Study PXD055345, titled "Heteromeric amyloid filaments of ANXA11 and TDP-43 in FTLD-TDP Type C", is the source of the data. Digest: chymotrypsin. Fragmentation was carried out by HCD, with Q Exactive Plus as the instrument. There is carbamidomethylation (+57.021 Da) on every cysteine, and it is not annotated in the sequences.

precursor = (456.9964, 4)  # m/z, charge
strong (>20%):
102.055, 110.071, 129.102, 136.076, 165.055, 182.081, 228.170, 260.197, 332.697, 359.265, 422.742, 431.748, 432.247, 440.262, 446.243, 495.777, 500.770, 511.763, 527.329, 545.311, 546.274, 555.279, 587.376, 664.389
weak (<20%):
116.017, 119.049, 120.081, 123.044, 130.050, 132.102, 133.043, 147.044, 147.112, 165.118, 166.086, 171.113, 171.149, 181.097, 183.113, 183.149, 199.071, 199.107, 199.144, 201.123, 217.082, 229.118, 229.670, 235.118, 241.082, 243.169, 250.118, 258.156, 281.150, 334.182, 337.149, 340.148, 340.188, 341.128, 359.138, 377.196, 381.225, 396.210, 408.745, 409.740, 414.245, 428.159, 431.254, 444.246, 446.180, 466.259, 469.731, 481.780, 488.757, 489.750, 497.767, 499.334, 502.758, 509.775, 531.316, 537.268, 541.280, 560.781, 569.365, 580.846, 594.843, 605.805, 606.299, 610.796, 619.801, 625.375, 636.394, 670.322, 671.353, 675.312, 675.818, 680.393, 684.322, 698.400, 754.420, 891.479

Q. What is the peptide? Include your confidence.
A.
#1 RTVGIHPTCSEEVVKL | almost certain, 99%

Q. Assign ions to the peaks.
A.
- 132.10: y1
- 260.20: y2
- 359.27: y3
- 229.67: y4^2
- 587.38: y5
- 258.16: b2
- 414.25: b4
- 527.33: b5
- 664.39: b6
- 332.70: b6^2
- 381.23: b7^2
- 431.75: b8^2
- 511.76: b9^2
- 555.28: b10^2
- 619.80: b11^2
- 684.32: b12^2
- 243.17: y2-NH3
- 569.37: y5-H2O
- 422.74: b8-H2O^2
- 502.76: b9-H2O^2
- 546.27: b10-H2O^2
- 610.80: b11-H2O^2
- 675.31: b12-H2O^2
- 499.33: a5
- 636.39: a6
- 341.13: internal-PTC-H2O
- 359.14: internal-PTC
- 102.06: E immonium
- 110.07: H immonium
- 133.04: C(cam) immonium
- 432.25: b8^2+i
- 675.82: b12-H2O^2+i

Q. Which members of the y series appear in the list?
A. y1, y2, y3, y4 and y5.

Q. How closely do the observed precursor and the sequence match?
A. Calc. m/z 456.9964, error +0.1 ppm.

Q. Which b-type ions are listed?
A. b2, b4, b5, b6, b7, b8, b9, b10, b11 and b12.